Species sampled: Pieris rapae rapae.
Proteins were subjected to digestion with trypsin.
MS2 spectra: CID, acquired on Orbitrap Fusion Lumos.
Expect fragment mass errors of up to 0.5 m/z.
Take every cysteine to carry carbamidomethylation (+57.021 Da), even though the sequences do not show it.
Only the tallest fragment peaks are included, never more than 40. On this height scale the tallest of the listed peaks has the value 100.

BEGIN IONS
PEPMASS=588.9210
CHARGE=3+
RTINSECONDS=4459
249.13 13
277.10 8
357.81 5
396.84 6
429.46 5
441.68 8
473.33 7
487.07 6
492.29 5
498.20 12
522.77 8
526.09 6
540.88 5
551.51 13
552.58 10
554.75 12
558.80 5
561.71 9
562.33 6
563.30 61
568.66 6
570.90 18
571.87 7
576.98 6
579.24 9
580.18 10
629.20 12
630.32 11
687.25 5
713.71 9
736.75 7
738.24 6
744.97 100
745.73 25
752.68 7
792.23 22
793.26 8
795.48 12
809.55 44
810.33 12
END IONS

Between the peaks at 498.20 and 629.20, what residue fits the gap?
The match is methionine (M): gap 131.00, residue mass 131.04.

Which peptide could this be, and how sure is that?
{"FEDNHACVYMGFFK": 0.99}

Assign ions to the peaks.
249.13: a2 | 357.81: b6++ | 396.84: y6++ | 487.07: b8++ | 498.20: y4 | 526.09: y8++ | 561.71: y9++ | 568.66: b9++ | 629.20: y5 | 687.25: y11++ | 744.97: y12++ | 792.23: y6 | 793.26: y6 isotope | 809.55: y13++

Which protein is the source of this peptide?
Uncharacterized protein (PIBRA_LOCUS9432, A0A9P0TKD3, Pieris brassicae), residues 537 to 550 (not unique: other genes encoding it, 1).

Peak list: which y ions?
y4, y5, y6, y8, y9, y11, y12 and y13.